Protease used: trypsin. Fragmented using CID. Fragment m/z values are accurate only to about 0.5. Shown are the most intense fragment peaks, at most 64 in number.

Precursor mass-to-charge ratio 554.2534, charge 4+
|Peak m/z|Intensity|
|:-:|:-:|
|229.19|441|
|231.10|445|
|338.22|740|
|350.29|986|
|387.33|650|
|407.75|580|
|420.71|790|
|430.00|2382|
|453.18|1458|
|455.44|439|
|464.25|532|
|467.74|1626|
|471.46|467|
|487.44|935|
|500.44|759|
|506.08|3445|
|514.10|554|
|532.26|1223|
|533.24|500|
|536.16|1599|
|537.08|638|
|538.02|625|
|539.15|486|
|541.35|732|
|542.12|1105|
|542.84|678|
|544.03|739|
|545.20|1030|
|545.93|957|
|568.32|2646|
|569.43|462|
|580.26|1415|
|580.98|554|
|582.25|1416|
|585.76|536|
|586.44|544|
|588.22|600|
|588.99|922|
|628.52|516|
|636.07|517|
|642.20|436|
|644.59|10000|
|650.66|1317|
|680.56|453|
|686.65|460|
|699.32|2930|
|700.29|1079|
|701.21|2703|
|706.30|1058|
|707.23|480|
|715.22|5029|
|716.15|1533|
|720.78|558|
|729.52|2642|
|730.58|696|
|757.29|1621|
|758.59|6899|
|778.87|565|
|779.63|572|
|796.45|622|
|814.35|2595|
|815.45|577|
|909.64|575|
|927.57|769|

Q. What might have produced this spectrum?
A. MKKNDIDQWQLDMDDYR
Confidence: almost certain, 99%
Could also be: none

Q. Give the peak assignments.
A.
- y2, 338.22
- y5^2+, 350.29
- b10^3+, 430.00
- y3, 453.18
- b11^3+, 467.74
- b8^2+, 487.44
- b12^3+, 506.08
- y4, 568.32
- y4 M+1, 569.43
- b9^2+, 580.26
- b10^2+, 644.59
- y5, 699.32
- y5 M+1, 700.29
- b11^2+, 701.21
- b12^2+, 758.59
- y6, 814.35
- y6 M+1, 815.45
- y7, 927.57